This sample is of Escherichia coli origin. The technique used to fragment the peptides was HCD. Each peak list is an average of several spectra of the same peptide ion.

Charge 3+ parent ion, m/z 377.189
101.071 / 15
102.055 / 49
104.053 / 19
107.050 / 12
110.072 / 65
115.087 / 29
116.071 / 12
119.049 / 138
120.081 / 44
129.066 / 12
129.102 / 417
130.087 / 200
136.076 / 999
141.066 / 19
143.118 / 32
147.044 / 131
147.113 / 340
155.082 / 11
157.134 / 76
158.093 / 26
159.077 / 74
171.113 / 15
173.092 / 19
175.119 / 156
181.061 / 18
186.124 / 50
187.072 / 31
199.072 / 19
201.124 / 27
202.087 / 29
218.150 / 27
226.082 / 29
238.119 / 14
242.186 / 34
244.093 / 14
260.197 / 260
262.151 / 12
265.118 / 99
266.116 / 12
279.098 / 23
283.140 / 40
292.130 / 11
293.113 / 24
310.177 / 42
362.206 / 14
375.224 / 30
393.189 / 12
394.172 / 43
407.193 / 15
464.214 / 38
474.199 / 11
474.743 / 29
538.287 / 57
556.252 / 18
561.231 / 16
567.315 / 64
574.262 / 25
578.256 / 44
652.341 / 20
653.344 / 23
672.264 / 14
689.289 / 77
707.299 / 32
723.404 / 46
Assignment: YENGKYDIK, secure, 99%
Modifications: none
Matched intensity: 64%
Protein: Maltose/maltodextrin-binding periplasmic protein (malE, P0AEX9)
Location: 197-205
Peak annotations:
ion	m/z
E immonium	102.055
y_1-H2O	129.102
y_1-NH3	130.087
Y immonium	136.076
y_1	147.113
int. GK	186.124
int. EN-H2O	226.082
y_2-H2O	242.186
int. EN	244.093
y_2	260.197
a_2	265.118
int. YD	279.098
b_2	293.113
y_6++	362.206
y_3	375.224
int. KYD	407.193
int. GKYD	464.214
y_8-H2O++	474.743
y_4	538.287
b_5-H2O	574.262
y_6	723.404